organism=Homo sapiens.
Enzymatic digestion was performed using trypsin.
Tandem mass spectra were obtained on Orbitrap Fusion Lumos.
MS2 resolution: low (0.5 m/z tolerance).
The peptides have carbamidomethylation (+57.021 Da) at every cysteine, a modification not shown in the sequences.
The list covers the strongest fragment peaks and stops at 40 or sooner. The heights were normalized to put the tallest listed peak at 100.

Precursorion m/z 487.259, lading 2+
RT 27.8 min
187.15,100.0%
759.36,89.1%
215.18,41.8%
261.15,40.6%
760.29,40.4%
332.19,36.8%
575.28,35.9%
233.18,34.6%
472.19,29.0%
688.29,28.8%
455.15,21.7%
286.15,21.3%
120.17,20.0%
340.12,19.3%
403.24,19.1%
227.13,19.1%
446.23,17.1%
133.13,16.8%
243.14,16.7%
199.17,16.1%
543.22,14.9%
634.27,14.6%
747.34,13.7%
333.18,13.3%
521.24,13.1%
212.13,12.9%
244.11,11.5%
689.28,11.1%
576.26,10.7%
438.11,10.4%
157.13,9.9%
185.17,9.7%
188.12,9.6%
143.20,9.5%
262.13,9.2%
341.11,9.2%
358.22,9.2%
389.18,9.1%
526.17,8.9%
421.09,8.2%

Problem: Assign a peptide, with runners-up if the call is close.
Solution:
  LFAVAPNQN | very high, 99%

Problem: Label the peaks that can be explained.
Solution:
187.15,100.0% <?>
759.36,89.1% <?>
215.18,41.8% <?>
261.15,40.6% <y2 or b2>
760.29,40.4% <?>
332.19,36.8% <b3>
575.28,35.9% <?>
233.18,34.6% <a2>
472.19,29.0% <y4>
688.29,28.8% <?>
455.15,21.7% <y4-NH3>
286.15,21.3% <?>
120.17,20.0% <immonium F>
340.12,19.3% <?>
403.24,19.1% <a4>
227.13,19.1% <?>
446.23,17.1% <?>
133.13,16.8% <y1>
243.14,16.7% <b2-H2O or y2-H2O>
199.17,16.1% <?>
543.22,14.9% <y5>
634.27,14.6% <?>
747.34,13.7% <?>
333.18,13.3% <?>
521.24,13.1% <?>
212.13,12.9% <?>
244.11,11.5% <?>
689.28,11.1% <?>
576.26,10.7% <?>
438.11,10.4% <?>
157.13,9.9% <?>
185.17,9.7% <?>
188.12,9.6% <?>
143.20,9.5% <?>
262.13,9.2% <?>
341.11,9.2% <?>
358.22,9.2% <?>
389.18,9.1% <?>
526.17,8.9% <y5-NH3>
421.09,8.2% <?>